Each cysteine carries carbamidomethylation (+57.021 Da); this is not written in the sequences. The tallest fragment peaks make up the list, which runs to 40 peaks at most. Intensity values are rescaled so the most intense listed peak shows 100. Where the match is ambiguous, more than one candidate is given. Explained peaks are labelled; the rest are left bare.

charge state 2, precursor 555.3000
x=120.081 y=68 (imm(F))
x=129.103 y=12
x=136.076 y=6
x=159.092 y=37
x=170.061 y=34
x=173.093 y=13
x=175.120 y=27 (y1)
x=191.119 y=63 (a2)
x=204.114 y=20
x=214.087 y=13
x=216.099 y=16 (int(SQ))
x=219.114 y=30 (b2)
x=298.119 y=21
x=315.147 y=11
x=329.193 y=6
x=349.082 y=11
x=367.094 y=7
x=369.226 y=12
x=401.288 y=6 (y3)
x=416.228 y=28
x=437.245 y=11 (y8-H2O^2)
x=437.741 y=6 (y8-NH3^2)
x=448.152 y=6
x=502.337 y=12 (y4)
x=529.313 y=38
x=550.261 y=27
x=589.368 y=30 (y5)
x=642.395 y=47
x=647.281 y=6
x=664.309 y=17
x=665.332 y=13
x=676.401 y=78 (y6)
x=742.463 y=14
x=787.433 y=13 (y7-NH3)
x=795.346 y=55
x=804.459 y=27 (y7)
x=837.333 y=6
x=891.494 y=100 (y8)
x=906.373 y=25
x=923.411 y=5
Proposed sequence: AFSQSSTLIR
Certainty: 0.90
Elemental formula: C48H80N14O16; Calculated monoisotopic mass: 1108.5877 Da; Species: Homo sapiens; Residues the ladder does not order: A1-F2

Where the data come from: This sample is of Homo sapiens origin. The protease here was trypsin. Dissociation method: HCD.